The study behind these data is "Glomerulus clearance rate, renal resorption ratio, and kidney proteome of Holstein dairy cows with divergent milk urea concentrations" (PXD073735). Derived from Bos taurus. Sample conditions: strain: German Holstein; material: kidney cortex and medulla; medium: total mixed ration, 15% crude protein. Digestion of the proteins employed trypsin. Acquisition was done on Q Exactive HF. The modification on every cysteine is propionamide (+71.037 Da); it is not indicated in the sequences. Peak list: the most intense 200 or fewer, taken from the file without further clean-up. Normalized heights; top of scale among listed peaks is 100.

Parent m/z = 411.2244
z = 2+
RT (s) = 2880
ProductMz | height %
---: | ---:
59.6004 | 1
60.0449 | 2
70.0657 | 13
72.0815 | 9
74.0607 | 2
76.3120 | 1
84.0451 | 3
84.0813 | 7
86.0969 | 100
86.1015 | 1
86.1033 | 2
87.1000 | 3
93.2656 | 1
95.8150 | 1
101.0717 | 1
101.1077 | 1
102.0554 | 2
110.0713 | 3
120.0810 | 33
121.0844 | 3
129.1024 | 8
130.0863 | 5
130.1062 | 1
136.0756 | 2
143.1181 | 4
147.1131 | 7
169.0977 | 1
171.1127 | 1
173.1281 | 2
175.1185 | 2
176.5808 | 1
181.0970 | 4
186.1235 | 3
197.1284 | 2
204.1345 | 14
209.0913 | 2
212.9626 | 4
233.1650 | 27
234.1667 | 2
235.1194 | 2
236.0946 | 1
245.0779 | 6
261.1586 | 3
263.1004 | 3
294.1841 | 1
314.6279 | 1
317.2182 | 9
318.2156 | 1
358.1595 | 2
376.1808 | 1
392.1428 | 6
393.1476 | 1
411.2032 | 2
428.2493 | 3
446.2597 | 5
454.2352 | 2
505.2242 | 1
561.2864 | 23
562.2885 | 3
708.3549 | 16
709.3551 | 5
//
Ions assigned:
* 147.11 = y1 +K
* 204.13 = y2 +G
* 317.22 = y3 +L
* 446.26 = y4 +E
* 561.29 = y5 +D
* 708.35 = y6 +F
* 261.16 = b2 +LF
* 376.18 = b3 +D
* 505.22 = b4 +E
* 129.10 = y1-H2O
* 130.09 = y1-NH3
* 186.12 = y2-H2O
* 428.25 = y4-H2O
* 233.17 = a2
* 143.12 = int(LG-CO)
* 171.11 = int(LG)
* 245.08 = int(DE)
* 263.10 = int(FD)
* 358.16 = int(DEL)
* 392.14 = int(FDE)
* 84.05 = imm E-H2O
* 84.08 = imm K-NH3
* 86.10 = imm L/I
* 101.11 = imm K
* 102.06 = imm E
* 120.08 = imm F
* 87.10 = imm L/I iso1
* 121.08 = imm F iso1
* 130.11 = y1-H2O iso1
* 234.17 = a2 iso1
* 393.15 = int(FDE) iso1
* 562.29 = y5 iso1
* 709.36 = y6 iso1
Interpretation: LFDELGK
ID confidence: 99%
PTMs: none | Molecular formula: C38H60N8O12 | Error: +1.4 ppm | From protein: Heat shock 70 kDa protein 4 (HSPA4, E1BBY7) | Position in protein: 698-704 | Stretches of unproven order: none